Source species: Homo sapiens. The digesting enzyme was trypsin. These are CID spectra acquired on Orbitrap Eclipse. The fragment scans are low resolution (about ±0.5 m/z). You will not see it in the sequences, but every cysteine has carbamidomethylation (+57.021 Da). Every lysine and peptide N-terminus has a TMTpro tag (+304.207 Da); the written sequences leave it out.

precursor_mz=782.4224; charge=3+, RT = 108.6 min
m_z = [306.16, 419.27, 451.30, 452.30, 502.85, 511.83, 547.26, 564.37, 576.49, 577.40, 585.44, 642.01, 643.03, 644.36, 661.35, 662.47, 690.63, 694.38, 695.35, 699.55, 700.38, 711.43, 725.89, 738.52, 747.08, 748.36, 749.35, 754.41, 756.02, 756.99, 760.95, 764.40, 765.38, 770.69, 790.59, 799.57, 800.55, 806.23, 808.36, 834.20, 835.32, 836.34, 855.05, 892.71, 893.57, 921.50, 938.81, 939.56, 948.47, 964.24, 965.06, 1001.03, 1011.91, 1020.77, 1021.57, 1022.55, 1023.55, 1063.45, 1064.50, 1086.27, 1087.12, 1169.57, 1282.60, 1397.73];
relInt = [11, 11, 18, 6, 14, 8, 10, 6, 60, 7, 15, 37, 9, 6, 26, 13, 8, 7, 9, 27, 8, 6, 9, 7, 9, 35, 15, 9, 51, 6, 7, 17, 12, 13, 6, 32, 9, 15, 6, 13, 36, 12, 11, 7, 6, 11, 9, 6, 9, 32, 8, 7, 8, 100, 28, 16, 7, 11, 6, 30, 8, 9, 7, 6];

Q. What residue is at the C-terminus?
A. Residue: arginine (R).

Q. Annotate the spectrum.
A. 306.16 y2 +MR, 419.27 y3 +L, 547.26 y4 +Q, 661.35 y5 +N, 748.36 y6 +S, 835.32 y7 +S, 948.47 y8 +L, 1063.45 y9 +D, 694.38 b3 +FLE, 808.36 b4 +N, 921.50 b5 +L, 511.83 b6²⁺ +T, 1169.57 b7 +F, 585.44 b7²⁺, 1282.60 b8 +L, 642.01 b8²⁺, 1397.73 b9 +D, 699.55 b9²⁺, 756.02 b10²⁺ +L, 799.57 b11²⁺ +S, 964.24 b14²⁺ +SNQ, 1020.77 b15²⁺ +L, 1086.27 b16²⁺ +M, 644.36 y5-NH3, 747.08 b10-H2O²⁺, 834.20 b12-H2O²⁺, 749.35 y6 M+1, 836.34 y7 M+1, 1064.50 y9 M+1

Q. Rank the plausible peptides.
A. FLENLTFLDLSSNQLMR - secure, 99%

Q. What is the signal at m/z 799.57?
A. m/z 799.57 = b11²⁺; the first 11 residues (FLENLTFLDLS), charge 2+.

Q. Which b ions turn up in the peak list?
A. b3, b4, b5, b6, b7, b8, b9, b10, b11, b14, b15 and b16.

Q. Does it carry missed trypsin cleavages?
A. The peptide contains none.